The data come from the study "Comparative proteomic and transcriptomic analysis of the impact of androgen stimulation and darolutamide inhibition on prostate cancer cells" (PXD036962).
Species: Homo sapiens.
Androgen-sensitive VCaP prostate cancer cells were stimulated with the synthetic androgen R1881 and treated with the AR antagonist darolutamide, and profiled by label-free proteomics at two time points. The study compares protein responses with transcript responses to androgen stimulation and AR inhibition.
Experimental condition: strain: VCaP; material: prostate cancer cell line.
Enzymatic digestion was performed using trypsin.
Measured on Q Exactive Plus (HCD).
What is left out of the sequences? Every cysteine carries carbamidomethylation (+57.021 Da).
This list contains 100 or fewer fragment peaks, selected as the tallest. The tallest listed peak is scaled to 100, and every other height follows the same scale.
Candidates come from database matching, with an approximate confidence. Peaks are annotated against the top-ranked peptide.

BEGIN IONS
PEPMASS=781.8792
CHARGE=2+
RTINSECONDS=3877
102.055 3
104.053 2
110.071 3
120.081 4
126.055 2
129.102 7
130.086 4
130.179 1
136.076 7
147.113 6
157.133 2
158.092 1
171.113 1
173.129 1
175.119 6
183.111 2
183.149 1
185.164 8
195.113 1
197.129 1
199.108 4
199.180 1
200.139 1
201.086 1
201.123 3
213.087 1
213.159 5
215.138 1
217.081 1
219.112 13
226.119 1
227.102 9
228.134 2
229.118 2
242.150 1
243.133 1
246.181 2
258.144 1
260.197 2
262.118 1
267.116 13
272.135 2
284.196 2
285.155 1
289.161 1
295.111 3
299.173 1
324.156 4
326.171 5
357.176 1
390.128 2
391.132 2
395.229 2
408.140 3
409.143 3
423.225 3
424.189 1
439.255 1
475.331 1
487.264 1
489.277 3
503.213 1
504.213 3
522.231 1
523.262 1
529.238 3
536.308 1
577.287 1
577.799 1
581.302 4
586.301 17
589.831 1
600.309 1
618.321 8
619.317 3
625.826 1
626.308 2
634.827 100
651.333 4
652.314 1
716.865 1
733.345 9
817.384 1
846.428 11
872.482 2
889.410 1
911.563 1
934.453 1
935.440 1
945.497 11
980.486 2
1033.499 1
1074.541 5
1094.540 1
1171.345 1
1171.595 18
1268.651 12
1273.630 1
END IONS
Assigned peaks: 175.119 y1 +R, 289.161 y2 +N, 489.277 y4 +SL, 618.321 y5 +E, 733.345 y6 +D, 846.428 y7 +L, 945.497 y8 +V, 1074.541 y9 +E, 1171.595 y10 +P, 586.301 y10++, 1268.651 y11 +P, 634.827 y11++, 295.111 b2 +YM, 158.092 y1-NH3, 272.135 y2-NH3, 600.309 y5-H2O, 625.826 y11-H2O++, 626.308 y11-NH3++, 267.116 a2, 173.129 internal SL-CO, 183.111 internal SL-H2O, 185.164 internal VL-CO, 195.113 internal PP, 199.108 internal PE-CO, 200.139 internal LN-CO, 201.123 internal SL, 213.159 internal VL, 217.081 internal ES, 227.102 internal PE, 228.134 internal LN, 229.118 internal EV, 324.156 internal PPE, 326.171 internal PEV, 423.225 internal PPEV, 439.255 internal PEVL, 536.308 internal PPEVL, 651.333 internal PPEVLD, 102.055 imm. E, 104.053 imm. M, 136.076 imm. Y
Ranked matches: {"YMPPEVLDESLNR": 0.99}
Mods: none | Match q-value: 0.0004 | From protein: Bone morphogenetic protein receptor type-1B (BMPR1B, O00238) | Organism: Homo sapiens | Measured neutral mass: 1561.744 Da